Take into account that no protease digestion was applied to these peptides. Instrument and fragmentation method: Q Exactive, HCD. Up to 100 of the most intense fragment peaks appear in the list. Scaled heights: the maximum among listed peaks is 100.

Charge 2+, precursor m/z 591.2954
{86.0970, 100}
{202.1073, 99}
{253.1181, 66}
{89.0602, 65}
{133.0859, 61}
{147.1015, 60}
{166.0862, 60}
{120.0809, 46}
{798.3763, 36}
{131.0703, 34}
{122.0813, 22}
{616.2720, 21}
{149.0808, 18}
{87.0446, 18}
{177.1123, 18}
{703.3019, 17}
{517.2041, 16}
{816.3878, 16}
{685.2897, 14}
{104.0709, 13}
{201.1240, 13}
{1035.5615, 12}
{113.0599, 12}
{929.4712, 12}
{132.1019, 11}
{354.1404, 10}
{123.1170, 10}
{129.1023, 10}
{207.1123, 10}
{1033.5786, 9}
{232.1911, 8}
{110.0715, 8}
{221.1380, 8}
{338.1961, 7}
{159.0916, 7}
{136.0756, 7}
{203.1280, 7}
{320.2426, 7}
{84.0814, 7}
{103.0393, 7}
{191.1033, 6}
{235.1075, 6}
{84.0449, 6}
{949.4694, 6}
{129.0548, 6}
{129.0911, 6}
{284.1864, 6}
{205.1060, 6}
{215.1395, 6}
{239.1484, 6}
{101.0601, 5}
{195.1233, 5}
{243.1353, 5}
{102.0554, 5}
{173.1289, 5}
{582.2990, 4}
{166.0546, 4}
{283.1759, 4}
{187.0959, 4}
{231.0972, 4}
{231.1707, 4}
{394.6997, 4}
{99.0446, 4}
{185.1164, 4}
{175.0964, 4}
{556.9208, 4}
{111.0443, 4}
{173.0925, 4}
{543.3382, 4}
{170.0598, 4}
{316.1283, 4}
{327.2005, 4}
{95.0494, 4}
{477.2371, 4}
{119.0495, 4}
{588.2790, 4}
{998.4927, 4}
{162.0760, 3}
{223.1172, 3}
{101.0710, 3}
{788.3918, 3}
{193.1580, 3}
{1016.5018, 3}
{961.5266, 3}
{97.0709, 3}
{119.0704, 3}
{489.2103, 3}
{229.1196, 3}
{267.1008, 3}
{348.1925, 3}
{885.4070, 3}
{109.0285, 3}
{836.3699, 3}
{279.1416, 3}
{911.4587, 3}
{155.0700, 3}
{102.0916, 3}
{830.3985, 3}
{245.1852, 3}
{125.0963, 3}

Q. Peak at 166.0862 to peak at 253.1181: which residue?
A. The gap amounts to 87.0319; the matching residue is serine (S) at residue mass 87.0320.

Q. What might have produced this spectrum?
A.
#1 SEHYVSILSF, probability 99%

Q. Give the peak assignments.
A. y1 = 166.0862, y2 = 253.1181, b3 = 354.1404, b4 = 517.2041, b5 = 616.2720, b6 = 703.3019, b7 = 816.3878, b8 = 929.4712, b9 = 1016.5018, y2-H2O = 235.1075, y3-H2O = 348.1925, b6-H2O = 685.2897, b7-H2O = 798.3763, b8-H2O = 911.4587, b9-H2O = 998.4927, a4 = 489.2103, a5 = 588.2790, a7 = 788.3918, imm. E-H2O = 84.0449, imm. L/I = 86.0970, imm. E = 102.0554, imm. H = 110.0715, imm. F = 120.0809, imm. Y = 136.0756

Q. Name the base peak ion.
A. The peak at m/z 86.0970 is the ion imm. L/I, which here means the immonium ion of leucine or isoleucine.

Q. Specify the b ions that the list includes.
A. b3, b4, b5, b6, b7, b8 and b9.